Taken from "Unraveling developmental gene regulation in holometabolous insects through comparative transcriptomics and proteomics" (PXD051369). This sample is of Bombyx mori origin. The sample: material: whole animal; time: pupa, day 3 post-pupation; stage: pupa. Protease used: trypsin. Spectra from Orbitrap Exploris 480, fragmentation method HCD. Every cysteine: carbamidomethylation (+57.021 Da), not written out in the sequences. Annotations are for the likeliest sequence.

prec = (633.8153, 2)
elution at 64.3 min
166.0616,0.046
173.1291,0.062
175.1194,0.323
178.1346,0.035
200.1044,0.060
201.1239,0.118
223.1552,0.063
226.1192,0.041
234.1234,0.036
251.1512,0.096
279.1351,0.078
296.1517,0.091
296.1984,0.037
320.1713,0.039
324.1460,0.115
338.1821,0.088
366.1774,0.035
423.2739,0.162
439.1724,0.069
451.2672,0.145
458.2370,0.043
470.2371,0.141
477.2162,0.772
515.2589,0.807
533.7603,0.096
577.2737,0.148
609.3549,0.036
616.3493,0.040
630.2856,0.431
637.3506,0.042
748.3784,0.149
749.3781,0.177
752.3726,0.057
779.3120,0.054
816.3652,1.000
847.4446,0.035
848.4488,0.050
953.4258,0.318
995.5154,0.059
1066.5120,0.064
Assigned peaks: 173.1291 a_2; 175.1194 y_1; 201.1239 b_2; 223.1552 internal IH-CO; 226.1192 internal GPA; 251.1512 internal IH; 296.1517 internal HW-CO; 296.1984 b_3-H2O; 320.1713 internal SIH-H2O; 324.1460 internal HW; 338.1821 internal SIH; 423.2739 a_4; 439.1724 internal HWD; 451.2672 b_4; 458.2370 y_4; 477.2162 y_8²⁺; 515.2589 y_5; 533.7603 y_9²⁺; 577.2737 y_10²⁺; 609.3549 a_5; 630.2856 y_6; 637.3506 b_5; 752.3726 b_6; 816.3652 y_7; 953.4258 y_8; 1066.5120 y_9
Proposed peptides:
1) ISIHWDGPADR: 99%
Molecular formula: C56H83N17O17
Calculated monoisotopic mass: 1265.6153 Da
Explained intensity: 84%
Order not fixed by the main ion series: P8-D10